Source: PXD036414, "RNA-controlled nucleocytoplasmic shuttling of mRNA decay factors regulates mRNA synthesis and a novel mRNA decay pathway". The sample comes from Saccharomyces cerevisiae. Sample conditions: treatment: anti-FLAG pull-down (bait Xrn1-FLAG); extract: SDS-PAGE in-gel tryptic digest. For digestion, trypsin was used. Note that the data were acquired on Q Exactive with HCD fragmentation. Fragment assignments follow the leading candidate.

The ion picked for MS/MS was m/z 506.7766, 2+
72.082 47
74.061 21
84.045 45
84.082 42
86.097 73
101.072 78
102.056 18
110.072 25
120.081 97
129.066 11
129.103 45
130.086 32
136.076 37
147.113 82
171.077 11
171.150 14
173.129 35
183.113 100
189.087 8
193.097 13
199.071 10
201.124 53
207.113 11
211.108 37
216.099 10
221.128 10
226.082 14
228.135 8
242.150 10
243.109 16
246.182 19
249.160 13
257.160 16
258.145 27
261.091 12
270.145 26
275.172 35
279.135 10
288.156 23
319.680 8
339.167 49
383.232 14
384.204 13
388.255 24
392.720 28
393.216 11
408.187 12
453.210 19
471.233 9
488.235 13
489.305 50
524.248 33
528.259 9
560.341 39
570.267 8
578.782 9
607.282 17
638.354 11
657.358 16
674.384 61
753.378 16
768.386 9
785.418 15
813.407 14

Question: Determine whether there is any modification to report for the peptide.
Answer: Yes. What should be reported: cyclisation to pyroglutamate on the N-terminus.

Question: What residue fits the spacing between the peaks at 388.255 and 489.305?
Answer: For a gap of 101.050, the match is threonine (T), with residue mass 101.048.

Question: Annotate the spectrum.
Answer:
| m/z | ion |
|---|---|
| 72.082 | immonium V |
| 74.061 | immonium T |
| 84.045 | a1+ |
| 84.082 | immonium K-NH3 |
| 86.097 | immonium L/I |
| 101.072 | immonium Q |
| 129.103 | y1-H2O+ |
| 130.086 | y1-NH3+ |
| 147.113 | y1+ |
| 183.113 | a2+ |
| 193.097 | b2-H2O+ |
| 211.108 | b2+ |
| 228.135 | internal-VQ |
| 242.150 | internal-LQ |
| 243.109 | internal-QN |
| 257.160 | y2-H2O+ |
| 258.145 | y2-NH3+ |
| 275.172 | y2+ |
| 339.167 | b3+ |
| 388.255 | y3+ |
| 392.720 | y7-H2O++ |
| 393.216 | y7-NH3++ |
| 453.210 | b4+ |
| 489.305 | y4+ |
| 524.248 | b5+ |
| 560.341 | y5+ |
| 607.282 | b6-H2O+ |
| 657.358 | y6-NH3+ |
| 674.384 | y6+ |
| 785.418 | y7-NH3+ |

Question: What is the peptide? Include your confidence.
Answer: (-17.03)-QVQNATLQK, 0.99